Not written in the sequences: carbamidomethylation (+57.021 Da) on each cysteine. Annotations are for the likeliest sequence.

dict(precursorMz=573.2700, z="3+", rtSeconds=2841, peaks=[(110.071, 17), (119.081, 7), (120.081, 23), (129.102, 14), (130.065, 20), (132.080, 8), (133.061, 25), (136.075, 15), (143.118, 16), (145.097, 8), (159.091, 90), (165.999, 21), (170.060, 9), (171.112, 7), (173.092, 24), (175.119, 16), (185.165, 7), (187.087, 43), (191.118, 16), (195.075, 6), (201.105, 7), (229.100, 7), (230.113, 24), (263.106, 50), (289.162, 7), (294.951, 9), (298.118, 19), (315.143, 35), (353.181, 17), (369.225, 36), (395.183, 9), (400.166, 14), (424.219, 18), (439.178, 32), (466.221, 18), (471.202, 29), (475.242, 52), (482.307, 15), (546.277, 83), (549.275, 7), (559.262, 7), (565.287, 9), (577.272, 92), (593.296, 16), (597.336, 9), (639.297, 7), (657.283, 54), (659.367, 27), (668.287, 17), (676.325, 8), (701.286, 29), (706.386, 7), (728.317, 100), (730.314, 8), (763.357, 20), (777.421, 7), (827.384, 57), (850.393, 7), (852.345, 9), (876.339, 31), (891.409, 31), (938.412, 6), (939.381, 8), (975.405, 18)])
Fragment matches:
immonium H 110.071
immonium W 159.091
y2 263.106
WAH internal 395.183
y3 400.166
AWAH internal 466.221
y4 471.202
a6 549.275
b6-H2O 559.262
b6 577.272
y5 657.283
y6 728.317
b7 763.357
y7 827.384
b8 891.409
y8-NH3 938.412
Interpretation: GHEGPVWQVAWAHPM(ox) (confidence 99%)
PTMs: oxidation on M15; Elemental formula: C79H108N22O20S; Theoretical neutral mass: 1716.7831 Da; Share of listed intensity explained: 41%; Backbone bonds with an ion: 8 of 14; Protein match: Protein SEC13 homolog (SEC13, P55735); Taxon: Homo sapiens; Measured neutral mass: 1716.788 Da; Residues the ladder does not order: G1-V6, P14-M15

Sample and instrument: Source species: Homo sapiens. Fragmentation was done with HCD.